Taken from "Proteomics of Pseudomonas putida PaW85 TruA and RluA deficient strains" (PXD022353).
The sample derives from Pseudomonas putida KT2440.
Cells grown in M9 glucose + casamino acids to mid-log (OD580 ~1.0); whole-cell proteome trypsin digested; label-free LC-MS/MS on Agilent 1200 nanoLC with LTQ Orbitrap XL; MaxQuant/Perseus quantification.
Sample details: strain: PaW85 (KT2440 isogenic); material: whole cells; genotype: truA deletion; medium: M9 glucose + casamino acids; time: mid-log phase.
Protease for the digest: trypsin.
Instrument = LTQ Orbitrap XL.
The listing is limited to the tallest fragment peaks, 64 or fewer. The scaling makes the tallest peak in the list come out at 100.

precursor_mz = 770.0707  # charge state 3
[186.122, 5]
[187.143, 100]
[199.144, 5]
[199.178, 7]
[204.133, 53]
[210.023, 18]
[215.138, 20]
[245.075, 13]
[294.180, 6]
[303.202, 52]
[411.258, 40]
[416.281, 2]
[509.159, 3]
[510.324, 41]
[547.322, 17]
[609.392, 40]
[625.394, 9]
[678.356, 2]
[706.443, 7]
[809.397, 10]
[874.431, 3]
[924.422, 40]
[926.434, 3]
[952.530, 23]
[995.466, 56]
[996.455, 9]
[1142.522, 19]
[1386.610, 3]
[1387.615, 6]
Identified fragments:
- y2, 204.133
- y3, 303.202
- y4, 416.281
- y5, 547.322
- y6, 678.356
- y7, 809.397
- y8, 924.422
- y9, 995.466
- y10, 1142.522
- y12, 1386.610
- b2, 215.138
- b6, 625.394
- y2-H2O, 186.122
- b3-H2O, 294.180
- b7-H2O, 706.443
- a2, 187.143
- int VV, 199.144
- int DE, 245.075
- int PTIV, 411.258
- int PTIVV, 510.324
- int PTIVVV, 609.392
Assignment: TLPTIVVVVDEFADMMMIVGK, confident, 99%
Mass error: -1.1 ppm
Matched intensity: 88%
Bonds covered: 12 of 20
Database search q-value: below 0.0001
Protein match: DNA translocase FtsK (ftsK, Q88FS8)
Location: 610-630
Organism: Pseudomonas putida
Measured neutral mass: 2307.190 Da